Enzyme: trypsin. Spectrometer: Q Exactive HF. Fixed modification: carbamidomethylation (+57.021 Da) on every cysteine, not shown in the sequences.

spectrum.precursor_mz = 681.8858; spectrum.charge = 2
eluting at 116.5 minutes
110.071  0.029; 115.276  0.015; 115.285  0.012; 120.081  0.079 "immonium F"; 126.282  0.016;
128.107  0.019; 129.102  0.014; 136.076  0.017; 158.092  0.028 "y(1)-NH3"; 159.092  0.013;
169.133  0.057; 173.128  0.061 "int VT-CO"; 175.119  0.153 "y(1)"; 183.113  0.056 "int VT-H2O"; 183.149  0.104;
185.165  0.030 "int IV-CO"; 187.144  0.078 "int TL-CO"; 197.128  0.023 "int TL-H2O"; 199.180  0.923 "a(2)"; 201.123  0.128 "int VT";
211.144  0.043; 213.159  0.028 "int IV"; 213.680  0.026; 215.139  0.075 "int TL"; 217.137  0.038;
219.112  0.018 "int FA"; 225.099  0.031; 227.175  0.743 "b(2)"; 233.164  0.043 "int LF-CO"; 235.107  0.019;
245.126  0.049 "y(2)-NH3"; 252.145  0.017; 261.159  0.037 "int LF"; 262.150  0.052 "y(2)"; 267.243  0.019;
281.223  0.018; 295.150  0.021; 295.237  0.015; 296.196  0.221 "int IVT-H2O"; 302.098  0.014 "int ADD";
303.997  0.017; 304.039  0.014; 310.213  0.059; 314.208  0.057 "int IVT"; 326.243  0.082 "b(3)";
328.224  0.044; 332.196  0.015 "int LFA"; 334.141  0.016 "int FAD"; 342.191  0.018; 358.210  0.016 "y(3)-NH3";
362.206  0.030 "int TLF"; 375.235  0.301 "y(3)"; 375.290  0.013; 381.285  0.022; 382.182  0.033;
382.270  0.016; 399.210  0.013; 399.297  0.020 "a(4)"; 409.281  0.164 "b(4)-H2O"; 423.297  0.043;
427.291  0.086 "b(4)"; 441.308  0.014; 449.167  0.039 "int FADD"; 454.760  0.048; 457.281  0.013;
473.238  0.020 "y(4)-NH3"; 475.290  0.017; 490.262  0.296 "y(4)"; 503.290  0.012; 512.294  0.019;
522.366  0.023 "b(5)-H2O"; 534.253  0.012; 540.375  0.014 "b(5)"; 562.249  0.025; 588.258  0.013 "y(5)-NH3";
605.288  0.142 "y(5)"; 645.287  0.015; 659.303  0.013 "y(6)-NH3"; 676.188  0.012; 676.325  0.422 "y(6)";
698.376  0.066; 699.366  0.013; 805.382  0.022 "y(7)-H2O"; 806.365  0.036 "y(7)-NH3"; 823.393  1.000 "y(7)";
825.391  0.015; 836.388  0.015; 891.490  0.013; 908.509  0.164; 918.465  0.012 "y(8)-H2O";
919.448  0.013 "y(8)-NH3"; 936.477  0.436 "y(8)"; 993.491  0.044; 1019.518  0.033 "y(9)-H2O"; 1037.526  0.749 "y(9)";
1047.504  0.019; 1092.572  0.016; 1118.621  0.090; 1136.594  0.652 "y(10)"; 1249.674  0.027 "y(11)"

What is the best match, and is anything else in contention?
1) LIVTLFADDLSR, 0.99

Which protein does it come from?
cysteine synthase (cysK_1, A0AAI8MLZ8), residues 289 to 300.